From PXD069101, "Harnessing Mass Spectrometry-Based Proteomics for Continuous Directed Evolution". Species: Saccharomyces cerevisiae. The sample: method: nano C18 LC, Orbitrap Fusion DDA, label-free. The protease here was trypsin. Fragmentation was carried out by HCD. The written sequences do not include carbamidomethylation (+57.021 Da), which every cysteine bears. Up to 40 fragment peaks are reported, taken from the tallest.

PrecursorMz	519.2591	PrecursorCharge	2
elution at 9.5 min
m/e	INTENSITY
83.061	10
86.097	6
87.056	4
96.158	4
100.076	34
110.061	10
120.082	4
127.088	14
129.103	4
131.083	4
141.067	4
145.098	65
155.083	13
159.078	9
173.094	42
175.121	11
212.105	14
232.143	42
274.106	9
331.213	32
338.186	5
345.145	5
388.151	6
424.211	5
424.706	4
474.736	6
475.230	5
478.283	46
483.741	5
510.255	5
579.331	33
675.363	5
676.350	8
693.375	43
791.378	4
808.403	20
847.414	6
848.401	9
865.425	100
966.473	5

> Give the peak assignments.
175.12 is y1 | 232.14 is y2 | 331.21 is y3 | 478.28 is y4 | 579.33 is y5 | 693.38 is y6 | 808.40 is y7 | 865.43 is y8 | 966.47 is y9 | 483.74 is y9++ | 173.09 is b2 | 345.15 is b4 | 675.36 is y6-H2O | 676.35 is y6-NH3 | 338.19 is y6-H2O++ | 791.38 is y7-NH3 | 847.41 is y8-H2O | 848.40 is y8-NH3 | 424.21 is y8-H2O++ | 424.71 is y8-NH3++ | 474.74 is y9-H2O++ | 475.23 is y9-NH3++ | 155.08 is b2-H2O | 212.11 is b3-H2O | 145.10 is a2 | 510.26 is p-H2O++ | 131.08 is int TG-CO | 141.07 is int TG-H2O | 159.08 is int TG | 274.11 is int TGD | 388.15 is int TGDN | 87.06 is imm N | 120.08 is imm F

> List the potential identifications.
{"ATGDNTFVGR": "very high"}

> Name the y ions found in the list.
y1, y2, y3, y4, y5, y6, y7, y8 and y9.

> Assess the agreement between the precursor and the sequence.
+9.5 ppm, based on a calculated m/z of 519.2542.